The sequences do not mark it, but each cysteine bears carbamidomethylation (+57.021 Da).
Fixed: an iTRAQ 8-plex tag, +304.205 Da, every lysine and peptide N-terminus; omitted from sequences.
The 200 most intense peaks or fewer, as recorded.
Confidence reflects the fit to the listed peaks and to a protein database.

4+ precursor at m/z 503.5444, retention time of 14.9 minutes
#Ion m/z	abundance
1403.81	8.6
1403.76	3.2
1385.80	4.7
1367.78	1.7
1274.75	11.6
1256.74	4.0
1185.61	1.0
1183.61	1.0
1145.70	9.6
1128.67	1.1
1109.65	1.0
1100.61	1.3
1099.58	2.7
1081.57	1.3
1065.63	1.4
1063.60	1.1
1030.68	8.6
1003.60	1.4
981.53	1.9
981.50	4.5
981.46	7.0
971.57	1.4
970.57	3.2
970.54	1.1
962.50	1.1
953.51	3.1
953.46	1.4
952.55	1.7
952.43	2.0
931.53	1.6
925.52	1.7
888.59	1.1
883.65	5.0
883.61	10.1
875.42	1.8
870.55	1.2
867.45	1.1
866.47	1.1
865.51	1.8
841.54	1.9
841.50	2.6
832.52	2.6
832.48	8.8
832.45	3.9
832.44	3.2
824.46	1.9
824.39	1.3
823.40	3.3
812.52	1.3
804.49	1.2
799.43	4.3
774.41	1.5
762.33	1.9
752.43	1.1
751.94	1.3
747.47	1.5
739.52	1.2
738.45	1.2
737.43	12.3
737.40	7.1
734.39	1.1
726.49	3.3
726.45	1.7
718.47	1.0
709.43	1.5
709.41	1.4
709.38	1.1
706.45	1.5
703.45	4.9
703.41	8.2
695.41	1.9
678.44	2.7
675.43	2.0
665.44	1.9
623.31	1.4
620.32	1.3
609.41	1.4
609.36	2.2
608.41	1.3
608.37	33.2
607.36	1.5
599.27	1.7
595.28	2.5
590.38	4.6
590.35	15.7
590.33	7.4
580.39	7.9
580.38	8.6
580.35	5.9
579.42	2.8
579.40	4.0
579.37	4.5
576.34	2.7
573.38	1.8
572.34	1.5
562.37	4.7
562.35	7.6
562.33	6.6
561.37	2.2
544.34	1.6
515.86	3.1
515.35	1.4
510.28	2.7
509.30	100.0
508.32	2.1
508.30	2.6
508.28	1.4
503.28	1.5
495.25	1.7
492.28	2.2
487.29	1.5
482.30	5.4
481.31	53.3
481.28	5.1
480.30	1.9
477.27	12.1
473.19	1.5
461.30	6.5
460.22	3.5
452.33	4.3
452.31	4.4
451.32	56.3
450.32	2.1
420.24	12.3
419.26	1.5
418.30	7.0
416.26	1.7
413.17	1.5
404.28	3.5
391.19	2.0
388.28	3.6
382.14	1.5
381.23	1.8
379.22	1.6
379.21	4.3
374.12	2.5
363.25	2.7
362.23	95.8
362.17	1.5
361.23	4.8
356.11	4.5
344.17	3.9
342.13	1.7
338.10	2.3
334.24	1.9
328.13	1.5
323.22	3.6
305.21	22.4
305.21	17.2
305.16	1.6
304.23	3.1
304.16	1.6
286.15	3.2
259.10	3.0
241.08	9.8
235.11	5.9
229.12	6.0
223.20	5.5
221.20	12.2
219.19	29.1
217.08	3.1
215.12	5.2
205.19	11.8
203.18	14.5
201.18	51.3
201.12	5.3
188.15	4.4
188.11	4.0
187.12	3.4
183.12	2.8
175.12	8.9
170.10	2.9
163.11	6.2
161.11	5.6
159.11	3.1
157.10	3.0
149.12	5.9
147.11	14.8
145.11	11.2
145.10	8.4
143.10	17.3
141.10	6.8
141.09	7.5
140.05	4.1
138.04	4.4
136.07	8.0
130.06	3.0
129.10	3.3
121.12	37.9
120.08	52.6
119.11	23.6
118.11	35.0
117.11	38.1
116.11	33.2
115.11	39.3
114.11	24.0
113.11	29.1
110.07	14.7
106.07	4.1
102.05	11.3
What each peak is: 451.32 [y1 +K]; 883.61 [y2 +K]; 1030.68 [y3 +F]; 1145.70 [y4 +D]; 1274.75 [y5 +E]; 1403.81 [y6 +E]; 751.94 [y7(2+) +V]; 362.23 [b1 +G]; 509.30 [b2 +F]; 608.37 [b3 +V]; 1128.67 [y4-17]; 1256.74 [y5-18]; 1385.80 [y6-18]; 334.24 [a1]; 481.31 [a2]; 580.38 [a3]; 201.12 [int(VE-28)]; 229.12 [int(VE)]; 473.19 [int(VEED)]; 102.05 [imm(E)]; 305.21 [cleaved tag]; 113.11 [tag reporter]; 114.11 [tag reporter]; 115.11 [tag reporter]; 116.11 [tag reporter]; 117.11 [tag reporter]; 118.11 [tag reporter]; 119.11 [tag reporter]; 121.12 [tag reporter]
Sequence: GFVEEDFKK
Match probability: 99%
Calculated monoisotopic mass: 2010.1554 Da
Precursor mass error: -3.4 ppm
Explained intensity: 48%
Observed mass: 2010.148 Da

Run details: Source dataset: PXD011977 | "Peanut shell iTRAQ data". The sample is from Arachis hypogaea. Sample conditions: run type: fraction series; material: shell; extract: high-pH reversed-phase peptide fraction; itraq channels: mixed treatment conditions. Digestion enzyme: trypsin. The instrument used was TripleTOF 5600.